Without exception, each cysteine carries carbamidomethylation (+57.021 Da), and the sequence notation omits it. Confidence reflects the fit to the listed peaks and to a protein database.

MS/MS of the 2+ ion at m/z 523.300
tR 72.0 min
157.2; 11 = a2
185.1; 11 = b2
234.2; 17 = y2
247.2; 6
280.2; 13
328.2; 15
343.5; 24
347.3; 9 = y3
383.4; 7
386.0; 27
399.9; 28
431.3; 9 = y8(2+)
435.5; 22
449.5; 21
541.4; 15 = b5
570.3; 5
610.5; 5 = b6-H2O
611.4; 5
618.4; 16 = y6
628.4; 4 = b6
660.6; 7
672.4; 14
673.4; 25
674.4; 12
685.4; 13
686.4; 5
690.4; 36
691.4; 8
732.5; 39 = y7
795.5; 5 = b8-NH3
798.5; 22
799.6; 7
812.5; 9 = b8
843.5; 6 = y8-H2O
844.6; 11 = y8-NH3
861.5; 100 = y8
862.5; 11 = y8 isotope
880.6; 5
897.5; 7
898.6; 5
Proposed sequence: AIENLSAISK
Probability correct: 99%
Molecular formula: C45H80N12O16
Calculated mass: 1044.5815 Da
Share of listed intensity explained: 45%
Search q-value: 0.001
Protein's organism: Bdellovibrio bacteriovorus
Precursor neutral mass: 1044.585 Da

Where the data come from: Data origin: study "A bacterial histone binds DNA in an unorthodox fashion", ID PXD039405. Conditions of this sample: organism: Bdellovibrio bacteriovorus; material: cells; extract: sucrose gradient top fraction (soluble cytosolic proteins); method: LTQ Orbitrap Velos, CID, 120 min stepped gradient. Protein digestion was performed with trypsin. Note that fragmentation was by CID. MS2 resolution: low (0.5 m/z tolerance).